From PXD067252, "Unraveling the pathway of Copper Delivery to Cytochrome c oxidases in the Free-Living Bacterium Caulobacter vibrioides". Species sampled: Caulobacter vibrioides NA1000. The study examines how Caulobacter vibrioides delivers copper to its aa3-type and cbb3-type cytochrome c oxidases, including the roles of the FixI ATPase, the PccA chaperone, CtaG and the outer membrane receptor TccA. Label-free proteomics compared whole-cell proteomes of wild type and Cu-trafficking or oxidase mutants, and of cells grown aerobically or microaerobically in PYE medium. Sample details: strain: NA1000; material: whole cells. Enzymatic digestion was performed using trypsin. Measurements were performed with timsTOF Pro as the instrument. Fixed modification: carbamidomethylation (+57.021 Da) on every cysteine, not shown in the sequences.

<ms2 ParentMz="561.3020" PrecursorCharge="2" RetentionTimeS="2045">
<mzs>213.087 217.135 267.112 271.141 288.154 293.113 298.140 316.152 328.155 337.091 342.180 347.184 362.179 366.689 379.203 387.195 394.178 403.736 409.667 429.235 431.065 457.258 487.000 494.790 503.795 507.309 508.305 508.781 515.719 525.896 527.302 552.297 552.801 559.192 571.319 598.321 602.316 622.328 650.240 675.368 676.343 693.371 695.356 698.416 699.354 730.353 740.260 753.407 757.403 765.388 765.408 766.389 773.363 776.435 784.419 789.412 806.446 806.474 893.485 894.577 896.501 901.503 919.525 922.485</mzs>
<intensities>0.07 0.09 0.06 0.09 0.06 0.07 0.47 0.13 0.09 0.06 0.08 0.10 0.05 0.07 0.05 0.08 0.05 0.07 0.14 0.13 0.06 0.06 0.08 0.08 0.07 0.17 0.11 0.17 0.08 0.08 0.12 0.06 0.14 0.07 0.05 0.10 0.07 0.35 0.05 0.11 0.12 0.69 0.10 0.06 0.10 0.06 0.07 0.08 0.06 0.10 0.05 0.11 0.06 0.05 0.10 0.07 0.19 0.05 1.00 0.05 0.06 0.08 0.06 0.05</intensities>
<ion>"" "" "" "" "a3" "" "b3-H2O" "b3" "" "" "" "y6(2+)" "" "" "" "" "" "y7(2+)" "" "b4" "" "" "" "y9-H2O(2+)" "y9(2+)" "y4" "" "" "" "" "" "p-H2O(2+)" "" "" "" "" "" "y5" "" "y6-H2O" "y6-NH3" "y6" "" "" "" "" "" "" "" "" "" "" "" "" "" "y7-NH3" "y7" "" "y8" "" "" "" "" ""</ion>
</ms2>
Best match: DISLADFGRK
Confidence in the match: very high, 99%
Precursor error: +1.6 ppm; Explained intensity: 52%; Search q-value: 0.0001; From protein: Adenosylhomocysteinase (ahcY, Q9ABH0)